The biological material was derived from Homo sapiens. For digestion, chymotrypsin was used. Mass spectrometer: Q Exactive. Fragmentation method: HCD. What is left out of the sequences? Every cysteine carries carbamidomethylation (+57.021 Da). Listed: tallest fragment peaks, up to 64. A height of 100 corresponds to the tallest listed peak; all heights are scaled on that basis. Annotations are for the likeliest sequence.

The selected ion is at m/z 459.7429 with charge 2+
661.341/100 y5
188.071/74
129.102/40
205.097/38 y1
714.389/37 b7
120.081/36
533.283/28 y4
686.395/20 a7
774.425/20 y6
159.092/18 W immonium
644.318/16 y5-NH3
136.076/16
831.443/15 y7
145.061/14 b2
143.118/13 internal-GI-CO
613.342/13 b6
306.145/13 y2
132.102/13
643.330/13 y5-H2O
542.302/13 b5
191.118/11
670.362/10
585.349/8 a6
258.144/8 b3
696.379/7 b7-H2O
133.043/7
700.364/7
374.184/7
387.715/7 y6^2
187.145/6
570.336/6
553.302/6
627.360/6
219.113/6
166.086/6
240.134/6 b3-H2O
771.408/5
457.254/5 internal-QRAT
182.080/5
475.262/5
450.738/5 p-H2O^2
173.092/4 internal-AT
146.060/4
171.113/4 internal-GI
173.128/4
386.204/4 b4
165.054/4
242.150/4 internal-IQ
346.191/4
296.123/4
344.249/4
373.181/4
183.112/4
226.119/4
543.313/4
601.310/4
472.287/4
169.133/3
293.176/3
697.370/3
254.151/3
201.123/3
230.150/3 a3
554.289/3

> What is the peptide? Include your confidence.
SGIQRATW (99%)

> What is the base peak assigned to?
Peak m/z 661.341 -> y5: the last 5 residues (QRATW), charge 1+.